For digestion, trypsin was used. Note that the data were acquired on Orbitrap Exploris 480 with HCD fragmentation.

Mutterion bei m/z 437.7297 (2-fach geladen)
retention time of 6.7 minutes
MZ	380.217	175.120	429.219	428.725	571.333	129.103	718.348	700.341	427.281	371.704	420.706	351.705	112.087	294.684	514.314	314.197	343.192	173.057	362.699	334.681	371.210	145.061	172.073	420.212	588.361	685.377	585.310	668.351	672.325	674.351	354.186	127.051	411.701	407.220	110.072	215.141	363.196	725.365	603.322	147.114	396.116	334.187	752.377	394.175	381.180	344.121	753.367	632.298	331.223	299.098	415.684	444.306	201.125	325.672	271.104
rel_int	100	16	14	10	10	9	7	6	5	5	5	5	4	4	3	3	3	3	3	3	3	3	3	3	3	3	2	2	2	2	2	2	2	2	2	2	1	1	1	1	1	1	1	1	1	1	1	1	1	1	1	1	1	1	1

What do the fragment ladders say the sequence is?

In neutral form, the 2+ precursor at m/z 437.7297 has a mass of 873.445 Da.

In the y series, reading runs from the C-terminus and begins at water plus a proton (19.018):
y1 175.120: +156.102 = R
y2 331.223: +156.103 = R
y3 444.306: +113.083 = L/I
y5 588.361: +144.055 = tentatively G + S, order unknown
Between the last y ion and the whole peptide (MH+): 286.09 = a stretch that the mass alone does not identify

b fragments, read from the N-terminus, starting with one proton (1.007):
b2 173.057: +172.050 = tentatively D + G, order unknown
b4 344.121: +171.064 = tentatively G + N, order unknown
b ion 700.341: +356.220 = a stretch that the mass alone does not identify
From the end of the b ladder to the whole peptide (MH+, less water): 156.10 = R

From b 173.057, y 588.361 and the neutral mass: 114.04 = N
From b 344.121, y 588.361 and the neutral mass: 57.02 = G
From b 344.121, y 444.306 and the neutral mass: 87.03 = S

These steps get as far as {172.050}NGSLRR, leaving the gaps open. Each L may be isoleucine.

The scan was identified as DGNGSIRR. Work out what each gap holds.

DG accounts for the 172.050 gap (calc. 172.048).
Whole peptide: calculated 873.442 Da, measured 873.445.

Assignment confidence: very strong, 99%
Assignments:
175.120 y1
331.223 y2
444.306 y3
588.361 y5
294.684 y5²⁺
351.705 y6²⁺
380.217 y7²⁺
173.057 b2
344.121 b4
700.341 b7
314.197 y2-NH3
427.281 y3-NH3
514.314 y4-NH3
571.333 y5-NH3
685.377 y6-NH3
343.192 y6-NH3²⁺
371.210 y7-H2O²⁺
371.704 y7-NH3²⁺
145.061 a2
428.725 precursor-H2O²⁺
429.219 precursor-NH3²⁺
172.073 int. GN
201.125 int. SI
112.087 immonium R-NH3